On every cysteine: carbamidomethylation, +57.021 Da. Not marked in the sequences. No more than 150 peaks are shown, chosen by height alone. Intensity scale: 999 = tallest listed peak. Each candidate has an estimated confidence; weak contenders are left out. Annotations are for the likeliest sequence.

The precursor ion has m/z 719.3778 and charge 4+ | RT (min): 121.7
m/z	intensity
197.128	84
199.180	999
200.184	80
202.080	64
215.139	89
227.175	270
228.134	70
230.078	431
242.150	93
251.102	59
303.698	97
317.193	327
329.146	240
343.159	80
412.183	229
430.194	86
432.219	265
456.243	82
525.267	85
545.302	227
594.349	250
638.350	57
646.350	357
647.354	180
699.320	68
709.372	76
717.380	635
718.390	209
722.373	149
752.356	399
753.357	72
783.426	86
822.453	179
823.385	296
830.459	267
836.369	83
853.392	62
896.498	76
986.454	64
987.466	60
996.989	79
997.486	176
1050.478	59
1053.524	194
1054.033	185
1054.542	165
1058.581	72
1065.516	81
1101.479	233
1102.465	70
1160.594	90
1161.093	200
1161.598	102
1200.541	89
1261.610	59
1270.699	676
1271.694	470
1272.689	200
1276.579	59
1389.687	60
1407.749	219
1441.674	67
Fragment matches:
ion	m/z
y3	317.193
y4	432.219
y5	545.302
y6	646.350
y7	717.380
y8	830.459
y12	1270.699
y13	1407.749
y18++	996.989
y19++	1053.524
y21++	1160.594
b2	227.175
b4	456.243
b6-H2O	638.350
a2	199.180
int(TI-H2O)	197.128
int(ND-CO)	202.080
int(TI)	215.139
int(IN)	228.134
int(ND)	230.078
int(NDV)	329.146
int(IND)	343.159
int(NDVT)	430.194
a2 isotope	200.184
y6 isotope	647.354
y18++ isotope	997.486
y19++ isotope	1054.033
y19++ 2nd isotope	1054.542
y21++ isotope	1161.093
y21++ 2nd isotope	1161.598
y12 isotope	1271.694
y12 2nd isotope	1272.689
Likeliest peptide: LINDVTIIDDFAHHPTEIIATLDAAR 0.99
Theoretical neutral mass: 2873.4923 Da
Mass error: -3.6 ppm
Explained intensity: 68%
Cleavages seen: 13 of 25
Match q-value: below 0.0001
From protein: UDP-N-acetylmuramate--L-alanine ligase (murC, Q8DSP4)
Observed mass: 2873.482 Da
Residues the ladder does not order: N3-D4, T6-I7, D9-H13, P15-I18, A24-R26
Probable co-eluting peptide: SVDSSIQIQVDYAGSFGDAAK, charge 3, m/z 720.01; its peaks: y8 752.356, y10 986.454, y11 1101.479, y12 1200.541

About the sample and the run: The sample material stems from Streptococcus mutans serotype C. Experimental condition: material: cytoplasmic membrane; medium: Terleckyj defined medium; genotype: srtA deletion. Protein digestion was performed with trypsin. MS instrument: Q Exactive HF.